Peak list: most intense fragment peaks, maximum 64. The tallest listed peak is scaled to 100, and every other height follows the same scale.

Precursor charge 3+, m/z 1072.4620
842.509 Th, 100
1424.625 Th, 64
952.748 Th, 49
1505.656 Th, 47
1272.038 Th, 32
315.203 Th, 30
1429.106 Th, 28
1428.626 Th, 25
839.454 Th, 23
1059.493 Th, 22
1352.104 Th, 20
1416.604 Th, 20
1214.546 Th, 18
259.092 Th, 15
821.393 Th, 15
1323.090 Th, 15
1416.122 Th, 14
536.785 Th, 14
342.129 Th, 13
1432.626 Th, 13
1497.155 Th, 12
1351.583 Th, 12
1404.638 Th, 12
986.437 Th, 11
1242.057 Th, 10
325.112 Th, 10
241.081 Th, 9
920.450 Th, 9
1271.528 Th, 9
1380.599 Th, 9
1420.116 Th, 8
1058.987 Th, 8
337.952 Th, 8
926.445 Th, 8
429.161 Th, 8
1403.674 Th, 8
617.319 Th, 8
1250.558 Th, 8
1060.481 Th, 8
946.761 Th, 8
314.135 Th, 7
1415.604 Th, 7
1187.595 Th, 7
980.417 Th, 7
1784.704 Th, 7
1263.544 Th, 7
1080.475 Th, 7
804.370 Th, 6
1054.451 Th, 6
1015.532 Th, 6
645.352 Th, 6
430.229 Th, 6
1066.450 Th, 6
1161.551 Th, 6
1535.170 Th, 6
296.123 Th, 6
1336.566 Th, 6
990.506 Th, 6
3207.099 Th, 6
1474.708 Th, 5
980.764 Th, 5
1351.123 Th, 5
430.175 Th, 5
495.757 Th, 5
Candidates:
  EETPSEN[Deamidated]GMNNGDHEVASEDGPSSVSKDPAK (85%)
  something unlisted (15%)
PTMs: deamidation on N7 | Monoisotopic mass: 3214.3480 Da | Cleavages seen: 14 of 30
Interpreted peaks:
241.081 b2-H2O+
259.092 b2+
296.123 int. PSE-H2O
314.135 int. PSE
315.203 y3+
342.129 b3-H2O+
429.161 int. PSEN[Deamidated]
430.229 y4+
536.785 y11++
645.352 y6+
920.450 y18++
952.748 y28+++
1015.532 y10+
1066.450 precursor-H2O+++
1187.595 y12+
1214.546 y24++
1263.544 y25-NH3++
1272.038 y25++
1336.566 y26++
1403.674 y14+
1420.116 y28-NH3++
1428.626 y28++
1474.708 y15+
1535.170 y30-NH3++

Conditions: Proteins were cut into peptides with trypsin. Instrument: Q Exactive.